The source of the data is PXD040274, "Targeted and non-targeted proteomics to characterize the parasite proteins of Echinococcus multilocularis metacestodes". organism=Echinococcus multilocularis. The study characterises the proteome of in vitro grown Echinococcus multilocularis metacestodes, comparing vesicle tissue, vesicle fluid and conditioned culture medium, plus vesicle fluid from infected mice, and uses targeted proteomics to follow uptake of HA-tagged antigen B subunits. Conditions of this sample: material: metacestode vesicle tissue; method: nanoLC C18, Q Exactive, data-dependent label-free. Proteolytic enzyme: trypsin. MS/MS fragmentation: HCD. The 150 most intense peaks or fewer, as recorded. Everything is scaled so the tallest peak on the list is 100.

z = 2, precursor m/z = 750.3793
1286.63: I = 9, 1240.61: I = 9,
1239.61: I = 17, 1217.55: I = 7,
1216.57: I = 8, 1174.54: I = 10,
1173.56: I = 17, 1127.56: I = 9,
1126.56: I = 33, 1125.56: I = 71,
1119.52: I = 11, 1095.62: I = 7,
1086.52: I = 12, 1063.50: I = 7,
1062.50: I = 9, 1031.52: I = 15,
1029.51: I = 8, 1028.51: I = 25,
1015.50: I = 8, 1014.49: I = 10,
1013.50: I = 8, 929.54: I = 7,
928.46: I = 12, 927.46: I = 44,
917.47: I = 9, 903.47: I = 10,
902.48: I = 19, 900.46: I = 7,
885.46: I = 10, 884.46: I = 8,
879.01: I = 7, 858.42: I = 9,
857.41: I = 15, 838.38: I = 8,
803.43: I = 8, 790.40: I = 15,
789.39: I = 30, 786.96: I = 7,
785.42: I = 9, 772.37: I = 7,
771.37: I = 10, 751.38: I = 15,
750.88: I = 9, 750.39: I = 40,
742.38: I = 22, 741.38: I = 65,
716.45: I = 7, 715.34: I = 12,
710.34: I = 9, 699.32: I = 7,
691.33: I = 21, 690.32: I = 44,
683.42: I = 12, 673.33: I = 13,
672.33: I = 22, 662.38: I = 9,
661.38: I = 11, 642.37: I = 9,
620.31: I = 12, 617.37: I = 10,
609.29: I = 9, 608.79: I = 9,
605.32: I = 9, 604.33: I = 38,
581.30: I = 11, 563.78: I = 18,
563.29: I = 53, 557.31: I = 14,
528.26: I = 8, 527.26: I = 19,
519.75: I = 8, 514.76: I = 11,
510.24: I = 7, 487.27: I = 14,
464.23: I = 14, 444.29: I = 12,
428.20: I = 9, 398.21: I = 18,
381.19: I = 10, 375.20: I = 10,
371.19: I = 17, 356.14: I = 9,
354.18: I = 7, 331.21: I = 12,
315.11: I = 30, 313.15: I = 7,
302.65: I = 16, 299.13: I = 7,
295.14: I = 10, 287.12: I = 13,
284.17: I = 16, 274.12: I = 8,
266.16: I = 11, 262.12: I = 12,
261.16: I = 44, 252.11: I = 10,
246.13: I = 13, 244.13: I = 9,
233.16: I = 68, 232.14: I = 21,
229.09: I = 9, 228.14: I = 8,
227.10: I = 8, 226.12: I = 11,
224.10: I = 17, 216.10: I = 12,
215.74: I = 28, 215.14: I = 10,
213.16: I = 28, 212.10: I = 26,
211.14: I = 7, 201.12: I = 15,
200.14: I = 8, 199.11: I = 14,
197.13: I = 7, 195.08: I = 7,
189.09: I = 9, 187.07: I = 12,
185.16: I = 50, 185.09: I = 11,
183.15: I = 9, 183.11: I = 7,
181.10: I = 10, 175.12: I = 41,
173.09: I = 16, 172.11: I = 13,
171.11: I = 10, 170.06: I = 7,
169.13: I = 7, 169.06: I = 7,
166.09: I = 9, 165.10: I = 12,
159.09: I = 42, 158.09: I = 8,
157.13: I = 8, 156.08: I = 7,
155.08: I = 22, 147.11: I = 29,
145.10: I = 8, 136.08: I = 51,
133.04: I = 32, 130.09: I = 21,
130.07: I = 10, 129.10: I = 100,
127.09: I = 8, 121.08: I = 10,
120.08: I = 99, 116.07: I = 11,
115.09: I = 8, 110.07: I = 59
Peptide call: LFNPTWHC[+57.0215]IVGR
Match probability: 0.99
Competing matches: none
PTMs: carbamidomethylation on C8
Theoretical neutral mass: 1498.7503 Da
Bonds covered: 10 of 11
Residues the ladder does not order: L1-F2
Assignments: 175.12 [y1], 232.14 [y2], 331.21 [y3], 444.29 [y4], 604.33 [y5], 741.38 [y6], 371.19 [y6^2], 927.46 [y7], 464.23 [y7^2], 1028.51 [y8], 514.76 [y8^2], 1125.56 [y9], 563.29 [y9^2], 1239.61 [y10], 620.31 [y10^2], 261.16 [b2], 375.20 [b3], 158.09 [y1-NH3], 233.16 [a2], 295.14 [internal-NPT-H2O], 313.15 [internal-NPT], 110.07 [immonium H], 120.08 [immonium F], 133.04 [immonium C(cam)], 159.09 [immonium W], 121.08 [immonium F iso1], 563.78 [y9^2 iso1], 742.38 [y6 iso1], 928.46 [y7 iso1], 1126.56 [y9 iso1], 1127.56 [y9 iso2], 1240.61 [y10 iso1]